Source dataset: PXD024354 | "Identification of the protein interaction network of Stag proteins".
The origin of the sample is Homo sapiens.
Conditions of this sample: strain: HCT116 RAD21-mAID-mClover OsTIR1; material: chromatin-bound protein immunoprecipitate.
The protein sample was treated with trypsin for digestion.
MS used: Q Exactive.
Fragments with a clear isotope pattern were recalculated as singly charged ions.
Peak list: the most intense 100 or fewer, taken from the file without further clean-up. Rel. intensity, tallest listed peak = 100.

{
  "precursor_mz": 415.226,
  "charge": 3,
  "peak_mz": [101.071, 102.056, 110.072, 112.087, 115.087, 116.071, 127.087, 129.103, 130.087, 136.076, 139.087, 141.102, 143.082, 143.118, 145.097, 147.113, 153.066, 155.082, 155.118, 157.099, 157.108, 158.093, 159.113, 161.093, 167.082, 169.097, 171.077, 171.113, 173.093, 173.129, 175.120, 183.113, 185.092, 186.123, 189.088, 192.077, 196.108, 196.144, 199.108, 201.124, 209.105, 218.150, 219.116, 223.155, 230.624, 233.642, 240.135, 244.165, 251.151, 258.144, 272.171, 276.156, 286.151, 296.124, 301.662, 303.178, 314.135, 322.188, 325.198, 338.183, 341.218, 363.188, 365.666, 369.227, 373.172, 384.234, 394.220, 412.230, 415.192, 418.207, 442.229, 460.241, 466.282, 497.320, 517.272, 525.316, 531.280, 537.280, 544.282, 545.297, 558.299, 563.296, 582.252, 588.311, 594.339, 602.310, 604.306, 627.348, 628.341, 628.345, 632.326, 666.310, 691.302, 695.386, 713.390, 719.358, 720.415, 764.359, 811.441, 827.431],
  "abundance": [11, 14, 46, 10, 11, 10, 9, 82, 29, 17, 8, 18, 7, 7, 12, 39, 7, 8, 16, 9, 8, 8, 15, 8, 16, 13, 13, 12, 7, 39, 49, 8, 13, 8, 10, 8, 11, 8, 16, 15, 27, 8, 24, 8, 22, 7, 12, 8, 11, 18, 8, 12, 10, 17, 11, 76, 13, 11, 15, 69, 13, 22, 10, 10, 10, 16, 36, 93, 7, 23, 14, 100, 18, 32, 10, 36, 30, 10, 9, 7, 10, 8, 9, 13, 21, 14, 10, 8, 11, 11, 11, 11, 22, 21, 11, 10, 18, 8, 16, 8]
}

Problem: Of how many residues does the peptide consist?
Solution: It has 12 residues.

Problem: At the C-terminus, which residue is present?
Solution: K, that is, lysine.

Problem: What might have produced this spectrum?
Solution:
- RPASLSTAPSEK 99%

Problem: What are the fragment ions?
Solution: 147.113: y1 | 276.156: y2 | 363.188: y3 | 460.241: y4 | 230.624: y4++ | 531.280: y5 | 632.326: y6 | 719.358: y7 | 544.282: y11++ | 325.198: b3 | 412.230: b4 | 525.316: b5 | 713.390: b7 | 129.103: y1-H2O | 130.087: y1-NH3 | 258.144: y2-H2O | 173.093: y3-H2O++ | 442.229: y4-H2O | 394.220: b4-H2O | 594.339: b6-H2O | 695.386: b7-H2O | 384.234: a4 | 497.320: a5 | 296.124: int. PSE-H2O | 314.135: int. PSE | 102.056: immonium E | 112.087: immonium R-NH3

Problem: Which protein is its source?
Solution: Centrosomal protein of 131 kDa (CEP131, Q9UPN4), residues 111 to 122.

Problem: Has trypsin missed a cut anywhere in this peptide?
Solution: None present.